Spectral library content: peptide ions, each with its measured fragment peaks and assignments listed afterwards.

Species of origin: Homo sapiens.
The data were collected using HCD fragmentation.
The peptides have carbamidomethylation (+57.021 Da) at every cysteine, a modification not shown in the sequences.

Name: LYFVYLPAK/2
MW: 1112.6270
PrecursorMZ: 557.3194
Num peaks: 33
111.4530 15
120.0807 42 Imm-F
129.1013 16 y1-H2O
130.0643 13
136.0755 319 Imm-Y
147.1125 15 y1
185.4878 15
186.5473 19
219.1490 27 internal-FV-CO
247.1438 33 internal-FV
249.1593 773 a2
262.6224 17
265.9950 22
277.1540 495 b2
284.0077 31
315.0391 28
315.2024 315 y3
404.2910 37
419.2520 25
424.2245 147 b3
428.2854 73 y4
454.9708 39
464.9576 112
523.2844 27
551.6037 34
552.2641 26
567.6607 23
591.3490 278 y5
690.4169 265 y6
711.8926 23
787.3636 24
837.4857 999 y7
1000.5443 110 y8
Confidence: 99%

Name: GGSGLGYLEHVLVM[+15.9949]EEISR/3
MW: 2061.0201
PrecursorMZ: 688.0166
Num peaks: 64
101.0714 88
110.0717 177 Imm-H
115.0504 64 b2
120.0810 443
133.1272 71
136.0757 296 Imm-Y
137.1166 61
143.1180 93 internal-GL-CO
159.0921 83
171.1131 83 internal-GL
173.1284 107 internal-IS-CO
185.1271 125
187.1438 120
191.0851 90
201.1236 133 internal-IS
202.0835 113 b3
213.0981 62
219.0798 139
221.1297 69
241.0934 259 b4-H2O
259.1034 178 b4
284.1393 116
318.1483 106
326.1837 156
327.1668 68
344.1927 421 a5
354.1773 184 b5-H2O
361.0268 84
372.1879 155 b5
375.2354 61 y3
431.0876 112
504.2751 79 y4
600.2759 66
614.8229 113 y10²⁺
633.3212 147 y5
644.3333 102
679.3408 104 y11²⁺
682.0115 88 parent-H2O³⁺
682.3462 128 parent-H2O³⁺ 13C
691.3873 102
699.3455 116
716.3643 92
735.8851 130 y12²⁺
747.9246 61
748.4202 88
771.4389 85
780.3555 210 y6
785.4155 64 y13-CH4SO²⁺
812.4248 81
813.9285 162 y14-CH4SO²⁺
817.4158 207 y13²⁺
845.9270 999 y14²⁺
870.4517 75
871.9818 141
872.4843 166
879.4293 203 y7
902.4678 179 y15²⁺
928.5176 132
929.5074 62
930.9791 228 y16²⁺
974.4947 81 y17²⁺
992.5074 271 y8
1017.0261 139
1091.5819 107 y9
Confidence: 99%